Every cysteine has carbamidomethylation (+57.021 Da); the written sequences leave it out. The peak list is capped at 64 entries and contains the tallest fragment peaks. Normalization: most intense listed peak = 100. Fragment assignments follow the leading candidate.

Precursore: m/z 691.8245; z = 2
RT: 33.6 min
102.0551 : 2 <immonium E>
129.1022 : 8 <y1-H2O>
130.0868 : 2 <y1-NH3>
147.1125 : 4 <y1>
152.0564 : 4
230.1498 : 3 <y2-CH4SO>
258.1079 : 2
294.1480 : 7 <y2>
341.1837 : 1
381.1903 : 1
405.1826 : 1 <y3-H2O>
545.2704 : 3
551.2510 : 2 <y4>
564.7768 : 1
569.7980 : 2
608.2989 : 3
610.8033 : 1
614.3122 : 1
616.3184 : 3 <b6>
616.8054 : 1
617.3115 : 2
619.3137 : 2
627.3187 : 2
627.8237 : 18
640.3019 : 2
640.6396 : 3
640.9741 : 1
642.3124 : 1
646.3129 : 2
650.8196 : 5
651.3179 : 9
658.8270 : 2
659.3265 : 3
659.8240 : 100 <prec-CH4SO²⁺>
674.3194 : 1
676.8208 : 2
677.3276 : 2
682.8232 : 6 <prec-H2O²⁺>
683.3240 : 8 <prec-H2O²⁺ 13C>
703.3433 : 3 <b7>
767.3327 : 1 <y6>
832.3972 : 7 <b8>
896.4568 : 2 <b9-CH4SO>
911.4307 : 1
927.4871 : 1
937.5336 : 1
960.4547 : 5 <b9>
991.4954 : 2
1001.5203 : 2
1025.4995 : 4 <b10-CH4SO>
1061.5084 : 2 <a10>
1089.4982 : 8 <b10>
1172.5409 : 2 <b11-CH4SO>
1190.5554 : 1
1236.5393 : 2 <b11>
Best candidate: RAM(+15.99)AVASEQEM(+15.99)K
Confidence: very strong
Matched intensity: 68%; Bonds covered: 6 of 11; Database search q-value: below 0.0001

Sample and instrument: The digesting enzyme was trypsin. MS2 spectra: HCD, acquired on Orbitrap Exploris 480.